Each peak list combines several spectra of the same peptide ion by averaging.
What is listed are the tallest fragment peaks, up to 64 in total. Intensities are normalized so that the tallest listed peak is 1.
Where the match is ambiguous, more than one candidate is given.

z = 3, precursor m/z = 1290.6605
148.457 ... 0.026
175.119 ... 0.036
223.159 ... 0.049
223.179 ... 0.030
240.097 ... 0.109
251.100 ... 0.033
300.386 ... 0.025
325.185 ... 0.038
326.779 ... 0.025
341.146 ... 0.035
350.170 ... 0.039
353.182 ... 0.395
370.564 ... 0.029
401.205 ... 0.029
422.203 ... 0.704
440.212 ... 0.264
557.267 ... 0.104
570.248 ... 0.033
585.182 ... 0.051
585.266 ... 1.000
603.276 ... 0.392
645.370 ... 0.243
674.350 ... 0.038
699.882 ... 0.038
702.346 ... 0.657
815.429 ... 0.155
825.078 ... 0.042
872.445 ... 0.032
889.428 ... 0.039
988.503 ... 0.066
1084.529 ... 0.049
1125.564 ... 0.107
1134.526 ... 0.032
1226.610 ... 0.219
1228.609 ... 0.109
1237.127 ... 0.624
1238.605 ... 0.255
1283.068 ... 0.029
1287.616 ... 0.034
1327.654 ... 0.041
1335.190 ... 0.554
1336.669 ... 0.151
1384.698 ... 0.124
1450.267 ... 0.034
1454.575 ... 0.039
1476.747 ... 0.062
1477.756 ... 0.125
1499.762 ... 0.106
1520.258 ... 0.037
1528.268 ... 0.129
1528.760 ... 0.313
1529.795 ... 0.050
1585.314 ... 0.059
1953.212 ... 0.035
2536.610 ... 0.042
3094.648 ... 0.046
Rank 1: E[-18.0106]QLSYVIGTEVPVPGGEASAIQSVHITHVEDAANTLR (90%)
Calculated mass: 3868.9595 Da
Explained intensity: 82%
Cleavages seen: 16 of 36
Protein match: D-tagatose-1,6-bisphosphate aldolase subunit GatZ (gatZ, P0C8J8)
Position in protein: 162-198
Protein's organism: Escherichia coli
Residues whose order the peaks leave open: E1-Q2, T9-V11, P12-V13, P14-V24, H25-I26, E30-D31, A32-L36
Peaks accounted for:
- 585.266: b_5-18
- 422.203: b_4-18
- 702.346: b_6
- 1237.127: y_24^2
- 1335.190: y_26^2
- 353.182: b_3
- 603.276: b_5
- 1528.760: y_30^2 isotope
- 440.212: b_4
- 645.370: y_6
- 1226.610: y_11
- 815.429: b_7
- 1528.268: y_30^2
- 1477.756: b_14-17
- 240.097: b_2
- 1228.609: y_24-17^2
- 1125.564: y_10
- 1499.762: y_29^2
- 988.503: y_9
- 1476.747: y_13
- 1084.529: b_10-18
- 889.428: y_8
- 350.170: int SYV
- 674.350: a_6
- 325.185: a_3
- 175.119: y_1
- 341.146: int PGGE
- 251.100: int SY
- 872.445: b_8
- 401.205: int IGTE

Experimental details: Taxon: Escherichia coli. How were the ions fragmented? By HCD.